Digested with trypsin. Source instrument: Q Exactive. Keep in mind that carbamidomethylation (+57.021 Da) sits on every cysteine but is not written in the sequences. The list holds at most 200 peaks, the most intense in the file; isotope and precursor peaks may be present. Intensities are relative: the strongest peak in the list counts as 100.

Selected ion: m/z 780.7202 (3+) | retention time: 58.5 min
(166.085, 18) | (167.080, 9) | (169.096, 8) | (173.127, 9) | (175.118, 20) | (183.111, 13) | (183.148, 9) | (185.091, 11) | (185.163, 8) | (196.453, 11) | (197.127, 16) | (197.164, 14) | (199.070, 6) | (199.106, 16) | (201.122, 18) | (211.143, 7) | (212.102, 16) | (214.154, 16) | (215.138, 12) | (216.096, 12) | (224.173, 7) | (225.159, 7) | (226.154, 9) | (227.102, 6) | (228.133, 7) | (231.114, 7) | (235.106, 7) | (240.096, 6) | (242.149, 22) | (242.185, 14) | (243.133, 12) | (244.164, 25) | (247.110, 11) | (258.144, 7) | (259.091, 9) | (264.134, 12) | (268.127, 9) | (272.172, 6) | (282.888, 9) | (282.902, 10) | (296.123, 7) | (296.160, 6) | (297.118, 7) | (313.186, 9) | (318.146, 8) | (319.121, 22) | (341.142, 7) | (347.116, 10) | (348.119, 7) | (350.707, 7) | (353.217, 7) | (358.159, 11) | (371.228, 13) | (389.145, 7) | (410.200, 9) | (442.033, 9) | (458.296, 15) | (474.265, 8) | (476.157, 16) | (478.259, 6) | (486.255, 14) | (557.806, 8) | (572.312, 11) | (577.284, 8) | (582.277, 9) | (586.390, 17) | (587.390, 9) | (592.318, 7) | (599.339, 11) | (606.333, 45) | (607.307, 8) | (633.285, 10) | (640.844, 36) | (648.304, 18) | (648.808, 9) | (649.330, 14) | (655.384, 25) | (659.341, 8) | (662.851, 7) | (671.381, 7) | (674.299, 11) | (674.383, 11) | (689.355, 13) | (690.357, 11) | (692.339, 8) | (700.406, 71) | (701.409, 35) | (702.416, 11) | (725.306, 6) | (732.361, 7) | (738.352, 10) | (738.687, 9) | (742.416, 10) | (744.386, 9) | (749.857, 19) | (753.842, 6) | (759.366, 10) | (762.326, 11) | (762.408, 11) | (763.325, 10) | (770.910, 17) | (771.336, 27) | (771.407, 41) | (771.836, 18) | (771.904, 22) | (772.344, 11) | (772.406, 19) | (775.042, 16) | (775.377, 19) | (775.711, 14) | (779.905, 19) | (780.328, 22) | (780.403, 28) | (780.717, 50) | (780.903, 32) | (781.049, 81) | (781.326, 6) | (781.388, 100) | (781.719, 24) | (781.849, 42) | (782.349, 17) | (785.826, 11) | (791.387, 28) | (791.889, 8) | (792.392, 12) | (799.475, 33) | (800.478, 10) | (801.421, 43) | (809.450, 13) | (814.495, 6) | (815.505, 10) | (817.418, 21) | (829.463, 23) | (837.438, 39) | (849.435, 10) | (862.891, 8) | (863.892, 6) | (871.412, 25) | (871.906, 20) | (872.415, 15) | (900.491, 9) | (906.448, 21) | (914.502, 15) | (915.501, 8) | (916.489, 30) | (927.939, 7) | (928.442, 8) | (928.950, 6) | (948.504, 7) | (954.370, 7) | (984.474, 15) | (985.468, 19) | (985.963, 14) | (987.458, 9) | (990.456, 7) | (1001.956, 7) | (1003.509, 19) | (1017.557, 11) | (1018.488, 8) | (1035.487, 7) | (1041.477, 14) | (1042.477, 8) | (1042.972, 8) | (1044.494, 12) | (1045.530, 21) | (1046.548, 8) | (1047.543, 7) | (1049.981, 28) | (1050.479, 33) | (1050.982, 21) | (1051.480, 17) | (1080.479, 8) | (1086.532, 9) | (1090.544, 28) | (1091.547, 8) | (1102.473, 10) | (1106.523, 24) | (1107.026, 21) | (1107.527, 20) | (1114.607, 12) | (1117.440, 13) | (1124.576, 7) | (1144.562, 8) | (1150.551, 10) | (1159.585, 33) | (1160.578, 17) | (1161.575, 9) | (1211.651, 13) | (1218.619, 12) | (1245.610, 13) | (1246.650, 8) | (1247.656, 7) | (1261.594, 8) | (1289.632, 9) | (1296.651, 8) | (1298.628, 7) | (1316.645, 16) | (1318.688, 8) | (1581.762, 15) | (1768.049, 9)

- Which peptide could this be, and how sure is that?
  KLEDICPSTHNMDVPNVSRK, probability 99%

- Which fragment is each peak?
  700.41 y6
350.71 y6^2+
799.48 y7
914.50 y8
1045.53 y9
1159.59 y10
1296.65 y11
1581.76 y14
791.39 y14^2+
871.41 y15^2+
927.94 y16^2+
985.47 y17^2+
1049.98 y18^2+
1106.52 y19^2+
242.19 b2
371.23 b3
486.26 b4
599.34 b5
759.37 b6
1044.49 b9
648.30 b11^2+
771.34 b13^2+
862.89 y15-NH3^2+
1041.48 y18-NH3^2+
224.17 b2-H2O
225.16 b2-NH3
353.22 b3-H2O
582.28 b10-H2O^2+
762.33 b13-H2O^2+
775.04 precursor-NH3^3+
780.72 precursor^3+
358.16 internal LED
389.15 internal DIC
648.81 b11^2+ isotope
701.41 y6 isotope
702.42 y6 2nd isotope
771.84 b13^2+ isotope
772.34 b13^2+ 2nd isotope
775.38 precursor-NH3^3+ isotope
775.71 precursor-NH3^3+ 2nd isotope
781.05 precursor^3+ isotope
781.39 precursor^3+ 2nd isotope
781.72 precursor^3+ 3rd isotope
791.89 y14^2+ isotope
792.39 y14^2+ 2nd isotope
800.48 y7 isotope
871.91 y15^2+ isotope
872.42 y15^2+ 2nd isotope
915.50 y8 isotope
928.44 y16^2+ isotope
928.95 y16^2+ 2nd isotope
985.96 y17^2+ isotope
1050.48 y18^2+ isotope
1050.98 y18^2+ 2nd isotope
1051.48 y18^2+ 3rd isotope
1107.03 y19^2+ isotope
1107.53 y19^2+ 2nd isotope
Likely interfering peptide: QLADCGVLDKPTLK, charge 2, m/z 779.42; its peaks: b2 242.15, b3 313.19, y4 458.30, y5 586.39, y7 814.50, b12 1298.63